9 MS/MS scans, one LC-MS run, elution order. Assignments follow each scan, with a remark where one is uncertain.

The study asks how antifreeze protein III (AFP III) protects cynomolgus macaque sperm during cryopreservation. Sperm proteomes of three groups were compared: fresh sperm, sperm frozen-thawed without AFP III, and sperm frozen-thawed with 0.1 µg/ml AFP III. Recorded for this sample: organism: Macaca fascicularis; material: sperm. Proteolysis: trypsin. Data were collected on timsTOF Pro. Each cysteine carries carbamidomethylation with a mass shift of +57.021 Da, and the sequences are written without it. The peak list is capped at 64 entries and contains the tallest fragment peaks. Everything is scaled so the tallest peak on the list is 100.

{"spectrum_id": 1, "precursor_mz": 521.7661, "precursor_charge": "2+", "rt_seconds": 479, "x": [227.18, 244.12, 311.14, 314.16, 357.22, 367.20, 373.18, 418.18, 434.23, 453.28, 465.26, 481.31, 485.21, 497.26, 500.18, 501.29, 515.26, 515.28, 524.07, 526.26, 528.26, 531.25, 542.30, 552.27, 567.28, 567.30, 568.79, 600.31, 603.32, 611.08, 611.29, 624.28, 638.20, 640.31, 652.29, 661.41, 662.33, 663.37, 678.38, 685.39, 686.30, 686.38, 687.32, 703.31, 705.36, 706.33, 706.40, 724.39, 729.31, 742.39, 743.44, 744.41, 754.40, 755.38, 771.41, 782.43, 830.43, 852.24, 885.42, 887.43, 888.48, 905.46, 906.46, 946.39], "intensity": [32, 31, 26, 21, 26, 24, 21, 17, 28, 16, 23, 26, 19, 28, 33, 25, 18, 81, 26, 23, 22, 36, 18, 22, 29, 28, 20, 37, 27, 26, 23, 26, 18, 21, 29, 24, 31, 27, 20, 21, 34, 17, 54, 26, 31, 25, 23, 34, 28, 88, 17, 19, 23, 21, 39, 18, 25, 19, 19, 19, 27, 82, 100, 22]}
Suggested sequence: no reliable match

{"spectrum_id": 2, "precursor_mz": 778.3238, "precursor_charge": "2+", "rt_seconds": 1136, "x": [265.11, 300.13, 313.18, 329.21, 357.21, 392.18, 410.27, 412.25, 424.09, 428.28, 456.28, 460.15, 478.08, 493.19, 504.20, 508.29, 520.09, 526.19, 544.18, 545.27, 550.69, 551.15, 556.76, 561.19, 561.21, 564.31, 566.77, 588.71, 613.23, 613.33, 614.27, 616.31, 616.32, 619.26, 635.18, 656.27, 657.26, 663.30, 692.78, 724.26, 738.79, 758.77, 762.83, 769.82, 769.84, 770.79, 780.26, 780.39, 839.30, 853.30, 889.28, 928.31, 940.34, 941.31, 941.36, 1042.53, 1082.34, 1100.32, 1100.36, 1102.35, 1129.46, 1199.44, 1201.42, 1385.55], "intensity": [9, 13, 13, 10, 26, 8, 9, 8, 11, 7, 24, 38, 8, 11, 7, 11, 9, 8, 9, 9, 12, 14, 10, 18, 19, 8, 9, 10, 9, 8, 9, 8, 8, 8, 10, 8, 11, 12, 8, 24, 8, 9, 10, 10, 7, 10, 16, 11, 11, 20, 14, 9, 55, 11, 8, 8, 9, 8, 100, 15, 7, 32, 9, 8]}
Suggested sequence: ATALVCSEYTCSGH - confident, 99%
Matched intensity: 45%
Labelled peaks: y3 = 300.13, b4 = 357.21, a5 = 428.28, b5 = 456.28, y4 = 460.15, y9^2 = 550.69, y5 = 561.21, b6 = 616.31, y6 = 724.26, prec-NH3^2 = 769.82, y7 = 853.30, y8 = 940.34, y9-H2O = 1082.34, y9 = 1100.36, y10 = 1199.44

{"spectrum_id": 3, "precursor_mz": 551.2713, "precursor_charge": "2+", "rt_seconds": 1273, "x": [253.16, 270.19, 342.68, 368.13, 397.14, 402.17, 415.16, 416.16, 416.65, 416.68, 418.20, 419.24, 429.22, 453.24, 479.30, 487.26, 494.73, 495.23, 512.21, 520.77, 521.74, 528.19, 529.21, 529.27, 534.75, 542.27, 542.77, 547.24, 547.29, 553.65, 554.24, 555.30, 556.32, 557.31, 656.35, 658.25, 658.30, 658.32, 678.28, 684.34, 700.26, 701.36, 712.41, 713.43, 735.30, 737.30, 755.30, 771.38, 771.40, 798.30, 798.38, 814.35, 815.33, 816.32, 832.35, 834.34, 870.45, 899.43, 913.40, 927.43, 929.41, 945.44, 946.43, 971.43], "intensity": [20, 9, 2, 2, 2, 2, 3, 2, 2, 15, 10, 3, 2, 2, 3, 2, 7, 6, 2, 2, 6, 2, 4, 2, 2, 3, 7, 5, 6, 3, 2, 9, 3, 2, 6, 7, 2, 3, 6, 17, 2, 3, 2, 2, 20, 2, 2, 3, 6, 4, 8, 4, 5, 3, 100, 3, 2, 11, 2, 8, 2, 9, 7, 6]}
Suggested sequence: IRPGMENER - confident, 99%
Matched intensity: 70%
Labelled peaks: b2-NH3 = 253.16, b2 = 270.19, internal PGME = 415.16, y7^2 = 416.68, y3 = 418.20, y8^2 = 494.73, internal PGMEN = 529.21, prec-H2O^2 = 542.27, prec-NH3^2 = 542.77, y4 = 547.24, b5 = 555.30, a6 = 656.35, internal PGMENE = 658.25, y5 = 678.28, b6 = 684.34, y6 = 735.30, b7 = 798.38, y7-H2O = 814.35, y7-NH3 = 815.33, y7 = 832.35, a8 = 899.43, b8 = 927.43, y8-NH3 = 971.43

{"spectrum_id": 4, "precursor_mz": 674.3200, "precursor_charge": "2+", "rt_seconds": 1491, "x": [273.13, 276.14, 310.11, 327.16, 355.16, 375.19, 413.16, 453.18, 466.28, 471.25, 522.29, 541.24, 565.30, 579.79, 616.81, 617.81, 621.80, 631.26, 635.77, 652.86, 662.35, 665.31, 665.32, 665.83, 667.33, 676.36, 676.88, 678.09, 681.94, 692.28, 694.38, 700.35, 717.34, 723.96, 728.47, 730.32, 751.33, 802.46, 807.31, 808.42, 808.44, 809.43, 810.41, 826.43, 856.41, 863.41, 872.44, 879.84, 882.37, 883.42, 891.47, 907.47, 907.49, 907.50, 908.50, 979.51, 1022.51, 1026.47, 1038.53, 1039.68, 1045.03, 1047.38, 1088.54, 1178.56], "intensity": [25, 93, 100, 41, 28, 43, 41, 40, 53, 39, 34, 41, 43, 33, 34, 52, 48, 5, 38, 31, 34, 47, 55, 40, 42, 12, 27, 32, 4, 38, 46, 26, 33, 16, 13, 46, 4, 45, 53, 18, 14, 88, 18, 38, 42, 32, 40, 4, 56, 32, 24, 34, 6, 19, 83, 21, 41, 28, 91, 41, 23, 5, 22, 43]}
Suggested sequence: DGHMVNLDKYR - confident, 99%
Matched intensity: 21%
Labelled peaks: b3 = 310.11, y3 = 466.28, y9-NH3^2 = 579.79, y10^2 = 616.81, prec-H2O^2 = 665.32, y5 = 694.38, y6 = 808.44, b8 = 882.37, y7 = 907.50, y8 = 1038.53

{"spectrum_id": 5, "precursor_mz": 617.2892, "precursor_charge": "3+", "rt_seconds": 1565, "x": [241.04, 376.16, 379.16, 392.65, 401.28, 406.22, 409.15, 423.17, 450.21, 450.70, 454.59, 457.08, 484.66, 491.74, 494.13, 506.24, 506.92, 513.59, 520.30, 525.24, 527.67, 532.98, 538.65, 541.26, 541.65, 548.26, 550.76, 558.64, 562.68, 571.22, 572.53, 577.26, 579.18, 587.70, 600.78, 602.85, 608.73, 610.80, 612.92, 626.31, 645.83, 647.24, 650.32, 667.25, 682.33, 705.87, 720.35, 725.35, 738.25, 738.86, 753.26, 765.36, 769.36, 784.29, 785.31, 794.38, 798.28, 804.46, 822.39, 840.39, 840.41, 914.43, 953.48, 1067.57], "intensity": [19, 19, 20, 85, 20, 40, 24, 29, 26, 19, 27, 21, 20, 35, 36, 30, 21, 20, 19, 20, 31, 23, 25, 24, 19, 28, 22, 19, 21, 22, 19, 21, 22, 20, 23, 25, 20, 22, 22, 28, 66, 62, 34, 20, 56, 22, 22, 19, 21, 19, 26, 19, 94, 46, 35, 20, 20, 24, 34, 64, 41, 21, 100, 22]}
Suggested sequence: SCKS(-h2o)DSHLLASFETGTK - unlikely, 35%; alternatively SCKSD(-h2o)SHLLASFETGTK - unlikely, 35%; alternatively S(-h2o)CKSDSHLLASFETGTK - unlikely, 15%; alternatively anything else - unlikely, 15%
The peaks do not settle the modification site.
Labelled peaks for the first candidate: b3 = 376.16, b7^2 = 392.65, y4 = 406.22, b10^2 = 541.26, y12^2 = 645.83, b6 = 647.24, y6 = 682.33, y7 = 769.36, b7 = 784.29, y8-H2O = 822.39, y8 = 840.41, y9 = 953.48

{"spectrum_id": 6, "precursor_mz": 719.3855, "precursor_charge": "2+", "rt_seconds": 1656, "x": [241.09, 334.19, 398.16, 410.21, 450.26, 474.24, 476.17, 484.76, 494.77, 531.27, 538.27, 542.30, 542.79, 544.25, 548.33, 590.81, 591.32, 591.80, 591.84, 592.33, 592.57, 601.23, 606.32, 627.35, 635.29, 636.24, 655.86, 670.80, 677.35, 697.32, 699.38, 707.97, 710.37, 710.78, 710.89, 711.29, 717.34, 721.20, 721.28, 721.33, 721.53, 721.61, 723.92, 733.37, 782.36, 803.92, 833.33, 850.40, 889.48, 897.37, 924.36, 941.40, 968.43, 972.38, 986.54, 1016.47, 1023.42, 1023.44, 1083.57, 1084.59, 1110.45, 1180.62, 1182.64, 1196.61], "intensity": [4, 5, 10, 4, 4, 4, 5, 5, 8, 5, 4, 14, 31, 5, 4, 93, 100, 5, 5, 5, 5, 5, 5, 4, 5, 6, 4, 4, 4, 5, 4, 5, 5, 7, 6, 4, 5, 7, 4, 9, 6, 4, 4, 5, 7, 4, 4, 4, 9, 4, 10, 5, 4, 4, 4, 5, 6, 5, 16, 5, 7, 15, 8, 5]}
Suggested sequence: EKPPPGEGVTLWK - likely, 75%; alternatively anything else - unlikely, 25%
Labelled peaks: y9-H2O^2 = 484.76, y10^2 = 542.30, y11^2 = 590.81, y11^2 iso1 = 591.32, b6 = 606.32, prec-H2O^2 = 710.37, prec-NH3^2 = 710.89, b7-H2O = 717.34, y8 = 889.48, y9 = 986.54, y10 = 1083.57, y11 = 1180.62

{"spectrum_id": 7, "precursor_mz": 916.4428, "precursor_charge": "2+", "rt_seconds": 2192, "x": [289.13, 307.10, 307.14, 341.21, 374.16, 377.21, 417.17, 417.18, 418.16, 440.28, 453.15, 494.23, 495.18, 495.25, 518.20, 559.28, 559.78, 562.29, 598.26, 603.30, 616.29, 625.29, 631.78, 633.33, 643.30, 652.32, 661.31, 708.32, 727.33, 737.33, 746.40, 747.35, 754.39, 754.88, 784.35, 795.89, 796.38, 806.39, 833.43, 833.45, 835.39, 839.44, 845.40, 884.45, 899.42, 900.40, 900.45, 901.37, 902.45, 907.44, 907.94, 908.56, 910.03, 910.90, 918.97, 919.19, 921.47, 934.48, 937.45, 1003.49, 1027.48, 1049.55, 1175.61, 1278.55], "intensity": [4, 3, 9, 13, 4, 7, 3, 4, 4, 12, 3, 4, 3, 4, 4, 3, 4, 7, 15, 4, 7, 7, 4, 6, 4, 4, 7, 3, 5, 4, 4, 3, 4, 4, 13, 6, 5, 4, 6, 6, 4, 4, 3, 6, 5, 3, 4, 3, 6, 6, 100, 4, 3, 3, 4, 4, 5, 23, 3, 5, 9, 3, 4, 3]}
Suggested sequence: QLVVDNHEISVYQCK - possible, 55%; alternatively anything else - possible, 45%
Labelled peaks: y2-H2O = 289.13, y2 = 307.14, b3 = 341.21, y3-NH3 = 418.16, b4 = 440.28, internal NHEI = 494.23, b10-H2O^2 = 559.28, b10-NH3^2 = 559.78, y4 = 598.26, b6-NH3 = 652.32, y12-H2O^2 = 737.33, b13-H2O^2 = 754.39, b13-NH3^2 = 754.88, y6 = 784.35, y13^2 = 795.89, b7 = 806.39, prec-H2O^2 = 907.44, prec-NH3^2 = 907.94

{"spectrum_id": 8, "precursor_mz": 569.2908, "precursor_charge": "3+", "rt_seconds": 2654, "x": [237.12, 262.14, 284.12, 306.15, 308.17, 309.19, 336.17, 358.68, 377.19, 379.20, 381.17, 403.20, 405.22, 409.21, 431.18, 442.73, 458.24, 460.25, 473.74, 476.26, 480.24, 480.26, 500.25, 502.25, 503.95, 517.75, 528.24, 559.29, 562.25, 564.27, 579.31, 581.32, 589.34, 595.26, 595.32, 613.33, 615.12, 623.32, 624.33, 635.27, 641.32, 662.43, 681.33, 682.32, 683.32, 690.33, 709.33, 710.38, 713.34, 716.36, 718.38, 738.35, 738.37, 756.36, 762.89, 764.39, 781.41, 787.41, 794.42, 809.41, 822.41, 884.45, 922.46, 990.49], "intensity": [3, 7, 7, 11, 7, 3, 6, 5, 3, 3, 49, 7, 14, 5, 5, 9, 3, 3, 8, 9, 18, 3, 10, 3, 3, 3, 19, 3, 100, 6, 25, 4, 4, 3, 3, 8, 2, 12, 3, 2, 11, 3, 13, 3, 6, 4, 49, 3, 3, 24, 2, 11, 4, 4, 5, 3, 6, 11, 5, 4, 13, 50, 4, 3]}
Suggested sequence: QAPPAD(-h2o)FIPAHVAFDK - possible, 55%; alternatively anything else - possible, 45%
Labelled peaks: y2 = 262.14, internal PAH = 306.15, internal AHV = 308.17, y6^2 = 358.68, internal PAHV = 405.22, y3 = 409.21, y8^2 = 442.73, internal PAHVA = 476.26, y4 = 480.24, b6 = 562.25, b11^2 = 564.27, y5 = 579.31, internal PAHVAF = 623.32, a7 = 681.33, b7 = 709.33, y6 = 716.36, y7 = 787.41, a8 = 794.42, b8 = 822.41, y8 = 884.45, b10 = 990.49

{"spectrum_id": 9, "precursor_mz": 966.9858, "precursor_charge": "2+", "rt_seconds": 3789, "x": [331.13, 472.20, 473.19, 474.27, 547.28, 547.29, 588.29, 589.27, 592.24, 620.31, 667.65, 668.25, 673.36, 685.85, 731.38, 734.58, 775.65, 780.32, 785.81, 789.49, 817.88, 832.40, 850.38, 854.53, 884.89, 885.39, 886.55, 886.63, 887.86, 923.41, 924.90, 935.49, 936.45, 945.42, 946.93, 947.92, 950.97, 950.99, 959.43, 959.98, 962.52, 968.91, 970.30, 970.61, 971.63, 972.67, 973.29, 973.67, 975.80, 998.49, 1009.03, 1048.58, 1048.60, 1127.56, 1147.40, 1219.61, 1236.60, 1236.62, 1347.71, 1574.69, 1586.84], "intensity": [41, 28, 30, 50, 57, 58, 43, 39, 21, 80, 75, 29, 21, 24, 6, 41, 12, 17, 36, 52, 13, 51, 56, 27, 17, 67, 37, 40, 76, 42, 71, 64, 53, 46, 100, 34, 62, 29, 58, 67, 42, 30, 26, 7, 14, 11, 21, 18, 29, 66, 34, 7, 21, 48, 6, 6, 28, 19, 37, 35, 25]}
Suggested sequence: no peptide assigned